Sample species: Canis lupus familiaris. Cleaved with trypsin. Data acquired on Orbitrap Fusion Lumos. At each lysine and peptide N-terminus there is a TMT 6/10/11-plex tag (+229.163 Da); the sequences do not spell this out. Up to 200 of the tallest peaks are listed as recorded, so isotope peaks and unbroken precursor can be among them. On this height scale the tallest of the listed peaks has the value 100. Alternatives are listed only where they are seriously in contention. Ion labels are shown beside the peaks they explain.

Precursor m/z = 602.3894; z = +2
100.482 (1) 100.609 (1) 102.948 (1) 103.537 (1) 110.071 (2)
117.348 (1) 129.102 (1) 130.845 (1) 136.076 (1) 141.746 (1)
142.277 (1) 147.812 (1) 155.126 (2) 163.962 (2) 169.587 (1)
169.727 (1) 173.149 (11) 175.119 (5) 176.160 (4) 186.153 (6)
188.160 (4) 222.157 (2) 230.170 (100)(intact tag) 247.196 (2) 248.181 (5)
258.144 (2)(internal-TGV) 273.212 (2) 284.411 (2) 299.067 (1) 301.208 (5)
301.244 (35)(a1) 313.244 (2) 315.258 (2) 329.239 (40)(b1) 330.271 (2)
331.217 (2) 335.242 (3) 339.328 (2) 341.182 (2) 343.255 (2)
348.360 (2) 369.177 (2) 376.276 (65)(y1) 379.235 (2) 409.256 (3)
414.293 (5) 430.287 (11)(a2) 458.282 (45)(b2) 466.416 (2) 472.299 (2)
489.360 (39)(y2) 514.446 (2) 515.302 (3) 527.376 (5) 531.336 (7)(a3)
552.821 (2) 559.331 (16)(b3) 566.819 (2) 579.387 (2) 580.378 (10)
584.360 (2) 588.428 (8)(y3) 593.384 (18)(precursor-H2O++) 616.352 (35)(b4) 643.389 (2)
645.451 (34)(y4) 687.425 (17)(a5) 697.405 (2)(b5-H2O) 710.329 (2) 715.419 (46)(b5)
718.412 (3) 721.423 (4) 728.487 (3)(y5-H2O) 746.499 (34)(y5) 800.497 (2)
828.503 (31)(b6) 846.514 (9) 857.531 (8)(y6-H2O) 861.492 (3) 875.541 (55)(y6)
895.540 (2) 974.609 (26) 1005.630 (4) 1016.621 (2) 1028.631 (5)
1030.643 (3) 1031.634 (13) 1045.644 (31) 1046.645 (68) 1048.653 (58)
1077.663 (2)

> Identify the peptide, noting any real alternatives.
VETGVLK
Estimated confidence: very strong, 99%
Alternative assignments: nothing close

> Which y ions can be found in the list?
y1, y2, y3, y4, y5 and y6.

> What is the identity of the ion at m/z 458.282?
The peak at m/z 458.282 belongs to b2, i.e. the first 2 residues (VE), charge 1+.